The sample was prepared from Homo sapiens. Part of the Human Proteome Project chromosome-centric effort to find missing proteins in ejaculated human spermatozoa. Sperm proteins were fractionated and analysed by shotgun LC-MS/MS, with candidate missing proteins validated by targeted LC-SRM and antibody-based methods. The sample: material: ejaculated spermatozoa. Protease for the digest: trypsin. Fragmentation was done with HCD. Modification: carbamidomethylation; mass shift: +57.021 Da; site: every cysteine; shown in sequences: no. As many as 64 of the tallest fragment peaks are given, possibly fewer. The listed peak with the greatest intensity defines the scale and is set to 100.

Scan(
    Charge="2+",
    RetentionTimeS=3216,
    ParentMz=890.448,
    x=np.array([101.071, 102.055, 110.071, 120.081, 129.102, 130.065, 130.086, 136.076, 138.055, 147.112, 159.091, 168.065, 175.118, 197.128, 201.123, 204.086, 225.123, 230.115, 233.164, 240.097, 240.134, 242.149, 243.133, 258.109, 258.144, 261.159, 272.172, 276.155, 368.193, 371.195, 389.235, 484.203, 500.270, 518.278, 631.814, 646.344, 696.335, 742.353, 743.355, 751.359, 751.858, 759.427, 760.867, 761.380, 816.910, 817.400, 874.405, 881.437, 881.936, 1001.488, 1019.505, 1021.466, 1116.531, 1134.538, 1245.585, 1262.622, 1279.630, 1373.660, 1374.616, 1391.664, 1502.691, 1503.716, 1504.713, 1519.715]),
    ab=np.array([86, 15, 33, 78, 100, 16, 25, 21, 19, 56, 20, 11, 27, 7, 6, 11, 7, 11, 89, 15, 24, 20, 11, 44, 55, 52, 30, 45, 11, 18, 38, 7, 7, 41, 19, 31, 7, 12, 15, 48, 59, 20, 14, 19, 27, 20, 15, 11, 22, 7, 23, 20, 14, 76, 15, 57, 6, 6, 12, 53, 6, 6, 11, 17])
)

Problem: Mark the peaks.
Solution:
mz,ion
147.112,y1 +K
276.155,y2 +E
389.235,y3 +L
518.278,y4 +E
759.427,y6 +LQ
1019.505,y8 +EM
1519.715,y12
816.910,y13(2+) +L
261.159,b2 +FL
646.344,b5 +QEK
761.380,b6 +D
1021.466,b8 +EM
1134.538,b9 +L
1262.622,b10 +Q
631.814,b10(2+)
1391.664,b11 +E
696.335,b11(2+)
1504.713,b12 +L
817.400,b13(2+) +E
129.102,y1-H2O
130.086,y1-NH3
258.144,y2-H2O
500.270,y4-H2O
1001.488,y8-H2O
1502.691,y12-NH3
751.359,y12-H2O(2+)
751.858,y12-NH3(2+)
1116.531,b9-H2O
1245.585,b10-NH3
1373.660,b11-H2O
1374.616,b11-NH3
233.164,a2
881.437,parent-H2O(2+)
881.936,parent-NH3(2+)
225.123,int EL-H2O
230.115,int QE-CO
240.097,int QE-H2O
242.149,int LQ
243.133,int EL
258.109,int QE
371.195,int LQE
101.071,imm(Q)
102.055,imm(E)
120.081,imm(F)

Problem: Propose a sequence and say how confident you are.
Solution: FLQEKDEMLQELEK
Conf.: 99%

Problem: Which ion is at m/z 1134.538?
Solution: The ion at m/z 1134.538 is b9, corresponding to the first 9 residues (FLQEKDEML), charge 1+.

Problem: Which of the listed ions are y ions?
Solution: y1, y2, y3, y4, y6, y8, y12 and y13.

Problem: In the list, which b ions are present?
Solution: b2, b5, b6, b8, b9, b10, b11, b12 and b13.

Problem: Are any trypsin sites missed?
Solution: Yes, 1; the enzyme did not cut after K5.